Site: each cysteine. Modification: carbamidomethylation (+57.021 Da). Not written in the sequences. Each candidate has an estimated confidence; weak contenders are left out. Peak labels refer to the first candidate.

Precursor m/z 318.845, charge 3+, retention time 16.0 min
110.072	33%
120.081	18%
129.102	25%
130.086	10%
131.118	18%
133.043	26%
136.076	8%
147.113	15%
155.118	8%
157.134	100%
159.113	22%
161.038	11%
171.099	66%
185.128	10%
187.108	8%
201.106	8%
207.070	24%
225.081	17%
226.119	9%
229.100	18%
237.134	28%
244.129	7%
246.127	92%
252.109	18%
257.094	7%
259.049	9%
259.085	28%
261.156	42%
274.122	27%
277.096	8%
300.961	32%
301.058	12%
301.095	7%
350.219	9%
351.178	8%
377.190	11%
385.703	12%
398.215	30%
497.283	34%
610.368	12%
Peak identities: 157.13 is a2, 261.16 is y2, 497.28 is y4, 110.07 is Imm-H, 398.22 is y3, 133.04 is Imm-C(cam), 129.10 is y1-H2O, 147.11 is y1, 385.70 is y6²⁺, 610.37 is y5, 377.19 is y6-NH3²⁺, 130.09 is y1-NH3, 185.13 is b2, 350.22 is internal-IVH, 351.18 is internal-VHN, 244.13 is y2-NH3
ID: ALCIVHNK
Probability correct: 99%
Formula: C41H71N13O11S | Backbone bonds with an ion: 6 of 7 | Organism: Salmo salar | Precursor neutral mass: 953.513 Da

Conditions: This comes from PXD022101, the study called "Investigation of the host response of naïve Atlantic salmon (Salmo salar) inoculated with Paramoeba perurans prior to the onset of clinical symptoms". Derived from Salmo salar. Proteins were subjected to digestion with trypsin. Acquired on Q Exactive with HCD.